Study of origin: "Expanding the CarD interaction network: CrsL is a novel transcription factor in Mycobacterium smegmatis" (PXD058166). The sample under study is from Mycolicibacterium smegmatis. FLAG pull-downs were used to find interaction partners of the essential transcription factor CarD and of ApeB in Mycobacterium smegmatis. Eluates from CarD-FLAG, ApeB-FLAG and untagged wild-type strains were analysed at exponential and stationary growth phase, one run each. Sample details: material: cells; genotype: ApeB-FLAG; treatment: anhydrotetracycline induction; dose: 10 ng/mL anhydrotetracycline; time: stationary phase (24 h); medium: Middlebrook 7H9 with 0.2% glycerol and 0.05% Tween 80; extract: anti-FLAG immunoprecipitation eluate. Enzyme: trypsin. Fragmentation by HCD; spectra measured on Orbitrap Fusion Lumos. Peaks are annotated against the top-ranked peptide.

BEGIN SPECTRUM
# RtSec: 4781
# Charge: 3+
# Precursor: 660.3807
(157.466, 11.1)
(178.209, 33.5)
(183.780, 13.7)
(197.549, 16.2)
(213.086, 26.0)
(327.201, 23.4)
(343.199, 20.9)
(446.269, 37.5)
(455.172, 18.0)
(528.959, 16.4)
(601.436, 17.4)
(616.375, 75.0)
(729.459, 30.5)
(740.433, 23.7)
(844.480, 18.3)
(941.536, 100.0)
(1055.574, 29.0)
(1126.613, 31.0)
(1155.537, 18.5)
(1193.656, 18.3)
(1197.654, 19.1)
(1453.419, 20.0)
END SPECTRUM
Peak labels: 213.086 = int. PD, 327.201 = int. ALAA, 343.199 = b4, 446.269 = y4, 616.375 = y6, 729.459 = y7, 740.433 = b9, 844.480 = y8, 941.536 = y9, 1055.574 = y10, 1126.613 = y11
What it could be:
1. GLATALAAALANPDLGLITGR 0.90
PTMs: none
Calculated mass: 1978.1211 Da
Mass error: -0.4 ppm
Matched intensity: 67%
Cleavages seen: 9 of 20
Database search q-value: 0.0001
Source protein: Carboxypeptidase DacB (dacB, A0R596)
Protein positions: 70-90
Measured neutral mass: 1978.120 Da